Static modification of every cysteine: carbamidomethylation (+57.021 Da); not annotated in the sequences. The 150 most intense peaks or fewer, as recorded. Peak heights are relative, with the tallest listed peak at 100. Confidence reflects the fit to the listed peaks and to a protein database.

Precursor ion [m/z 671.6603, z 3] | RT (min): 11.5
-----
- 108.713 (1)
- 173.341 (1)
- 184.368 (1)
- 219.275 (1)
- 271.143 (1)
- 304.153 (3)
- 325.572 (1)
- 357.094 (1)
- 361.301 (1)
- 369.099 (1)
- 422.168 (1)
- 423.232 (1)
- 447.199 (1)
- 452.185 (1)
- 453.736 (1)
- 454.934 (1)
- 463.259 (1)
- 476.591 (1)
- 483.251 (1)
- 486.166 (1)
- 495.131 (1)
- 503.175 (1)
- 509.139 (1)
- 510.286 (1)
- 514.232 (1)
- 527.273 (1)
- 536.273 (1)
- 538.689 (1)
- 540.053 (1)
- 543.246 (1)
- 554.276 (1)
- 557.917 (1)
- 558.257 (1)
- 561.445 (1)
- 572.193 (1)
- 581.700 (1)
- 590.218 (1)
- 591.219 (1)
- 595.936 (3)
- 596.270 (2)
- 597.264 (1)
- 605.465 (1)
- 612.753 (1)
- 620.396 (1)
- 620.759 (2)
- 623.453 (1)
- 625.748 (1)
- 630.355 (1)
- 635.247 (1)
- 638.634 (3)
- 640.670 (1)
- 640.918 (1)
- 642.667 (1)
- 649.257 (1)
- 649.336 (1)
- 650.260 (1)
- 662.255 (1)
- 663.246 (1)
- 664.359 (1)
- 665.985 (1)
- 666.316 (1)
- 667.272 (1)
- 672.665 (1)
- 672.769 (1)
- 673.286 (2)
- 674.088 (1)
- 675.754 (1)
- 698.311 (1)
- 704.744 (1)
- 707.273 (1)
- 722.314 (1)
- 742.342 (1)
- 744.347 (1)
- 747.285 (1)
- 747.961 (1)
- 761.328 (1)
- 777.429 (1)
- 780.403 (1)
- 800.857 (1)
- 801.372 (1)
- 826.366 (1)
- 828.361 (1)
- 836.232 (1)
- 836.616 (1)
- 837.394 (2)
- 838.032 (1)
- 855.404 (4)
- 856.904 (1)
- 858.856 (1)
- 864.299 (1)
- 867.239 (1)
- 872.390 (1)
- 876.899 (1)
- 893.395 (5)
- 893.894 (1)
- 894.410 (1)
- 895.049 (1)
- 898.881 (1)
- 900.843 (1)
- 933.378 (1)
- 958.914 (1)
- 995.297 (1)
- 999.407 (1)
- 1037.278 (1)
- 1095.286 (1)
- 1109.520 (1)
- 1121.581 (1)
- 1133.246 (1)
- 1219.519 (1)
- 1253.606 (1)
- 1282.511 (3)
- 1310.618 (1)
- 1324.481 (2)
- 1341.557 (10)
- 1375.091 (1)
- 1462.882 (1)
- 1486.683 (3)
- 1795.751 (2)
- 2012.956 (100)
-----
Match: VKNANHIEVDCSARDER
Est. probability: 0.90
Chemical formula: C80H133N29O30S
Error: +4.8 ppm
Matched intensity: 61%
Residues whose order the peaks leave open: N3-A4, V9-D10, C11-D15, E16-R17
Peak identities:
| m/z | ion |
|---|---|
| 447.199 | y7(2+) |
| 453.736 | b8(2+) |
| 558.257 | y4-NH3 |
| 595.936 | y15(3+) |
| 596.270 | y15(3+) 13C |
| 638.634 | y16(3+) |
| 664.359 | b6 |
| 665.985 | precursor-NH3(3+) |
| 666.316 | precursor-NH3(3+) 13C |
| 777.429 | b7 |
| 800.857 | y13(2+) |
| 855.404 | b15(2+) |
| 893.395 | y7 |
| 1219.519 | y10-NH3 |
| 1486.683 | y12 |
| 2012.956 | precursor |

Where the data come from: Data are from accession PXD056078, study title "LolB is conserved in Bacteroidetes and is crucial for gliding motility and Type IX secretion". The biological source of the sample is Flavobacterium johnsoniae. Enzyme: trypsin. These spectra were measured on timsTOF Pro.